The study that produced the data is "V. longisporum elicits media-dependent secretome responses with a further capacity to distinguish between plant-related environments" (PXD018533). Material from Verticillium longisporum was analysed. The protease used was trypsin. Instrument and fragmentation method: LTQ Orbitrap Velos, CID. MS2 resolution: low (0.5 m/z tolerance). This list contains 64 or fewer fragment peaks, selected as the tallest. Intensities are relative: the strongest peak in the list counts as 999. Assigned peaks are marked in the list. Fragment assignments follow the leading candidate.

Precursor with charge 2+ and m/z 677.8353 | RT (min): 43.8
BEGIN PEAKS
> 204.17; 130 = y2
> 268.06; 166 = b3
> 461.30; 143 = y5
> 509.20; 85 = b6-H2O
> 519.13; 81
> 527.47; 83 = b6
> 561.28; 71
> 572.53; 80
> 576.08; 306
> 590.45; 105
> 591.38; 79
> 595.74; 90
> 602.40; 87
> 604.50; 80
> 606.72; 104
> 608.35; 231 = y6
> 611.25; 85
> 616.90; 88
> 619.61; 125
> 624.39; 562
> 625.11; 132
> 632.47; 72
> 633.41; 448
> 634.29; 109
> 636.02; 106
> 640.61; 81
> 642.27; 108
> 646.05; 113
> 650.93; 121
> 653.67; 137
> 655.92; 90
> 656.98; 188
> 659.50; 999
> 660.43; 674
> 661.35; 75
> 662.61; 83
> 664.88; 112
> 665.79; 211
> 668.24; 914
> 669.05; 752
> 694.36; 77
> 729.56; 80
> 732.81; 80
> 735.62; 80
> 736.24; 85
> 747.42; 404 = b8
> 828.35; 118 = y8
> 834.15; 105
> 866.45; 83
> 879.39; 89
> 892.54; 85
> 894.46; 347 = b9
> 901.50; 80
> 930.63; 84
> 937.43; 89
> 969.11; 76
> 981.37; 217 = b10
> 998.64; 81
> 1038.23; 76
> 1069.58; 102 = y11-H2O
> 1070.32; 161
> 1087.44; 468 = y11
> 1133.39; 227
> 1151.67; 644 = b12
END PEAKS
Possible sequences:
- APVTGTGYFSGLNA 99%
Mods: none; Molecular formula: C61H91N15O20; Calculated mass: 1353.6565 Da; Precursor error: -0.3 ppm; Explained intensity: 26%; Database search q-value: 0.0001